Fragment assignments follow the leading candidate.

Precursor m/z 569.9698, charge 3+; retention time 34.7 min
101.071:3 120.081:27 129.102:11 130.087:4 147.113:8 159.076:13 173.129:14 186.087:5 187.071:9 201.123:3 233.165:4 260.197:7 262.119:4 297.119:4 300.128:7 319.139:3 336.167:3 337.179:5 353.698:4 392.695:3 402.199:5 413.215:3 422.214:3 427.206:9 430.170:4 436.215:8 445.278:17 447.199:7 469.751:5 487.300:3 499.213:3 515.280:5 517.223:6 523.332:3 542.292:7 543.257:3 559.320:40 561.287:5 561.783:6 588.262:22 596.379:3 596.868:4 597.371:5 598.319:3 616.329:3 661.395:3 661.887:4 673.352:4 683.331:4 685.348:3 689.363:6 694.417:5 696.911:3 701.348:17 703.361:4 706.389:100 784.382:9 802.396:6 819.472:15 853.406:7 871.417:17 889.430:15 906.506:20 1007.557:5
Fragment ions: 147.113 -> y1+ | 260.197 -> y2+ | 445.278 -> y4+ | 559.320 -> y5+ | 706.389 -> y6+ | 353.698 -> y6++ | 819.472 -> y7+ | 906.506 -> y8+ | 1007.557 -> y9+ | 187.071 -> b2+ | 402.199 -> b4+ | 517.223 -> b5+ | 588.262 -> b6+ | 701.348 -> b7+ | 802.396 -> b8+ | 889.430 -> b9+ | 129.102 -> y1-H2O+ | 130.087 -> y1-NH3+ | 542.292 -> y5-NH3+ | 689.363 -> y6-NH3+ | 499.213 -> b5-H2O+ | 683.331 -> b7-H2O+ | 784.382 -> b8-H2O+ | 392.695 -> b8-H2O++ | 871.417 -> b9-H2O+ | 436.215 -> b9-H2O++ | 159.076 -> a2+ | 673.352 -> a7+ | 173.129 -> int(SI-CO) | 186.087 -> int(GQ) | 201.123 -> int(SI) | 262.119 -> int(FN) | 300.128 -> int(NGQ) | 319.139 -> int(FNG) | 413.215 -> int(NGQI) | 447.199 -> int(FNGQ) | 101.071 -> Q immonium | 120.081 -> F immonium
Call: DASKDALTSIFNGQIK [0.99]
Modified residues: none
Formula: C74H122N20O26
Theoretical neutral mass: 1706.8839 Da
Error: +2.1 ppm
Matched intensity: 80%
Taxon: Akkermansia muciniphila
Residues whose order the peaks leave open: D1-A2, S3-K4, G13-Q14

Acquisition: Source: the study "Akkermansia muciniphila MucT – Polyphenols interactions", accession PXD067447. Sample source (organism): Akkermansia muciniphila ATCC BAA-835. Conditions of this sample: strain: MucT (ATCC BAA-835); material: cells; medium: basal medium; treatment: vehicle control; time: 12 h. The digest was prepared with trypsin. MS2 spectra: HCD, acquired on Orbitrap Exploris 480.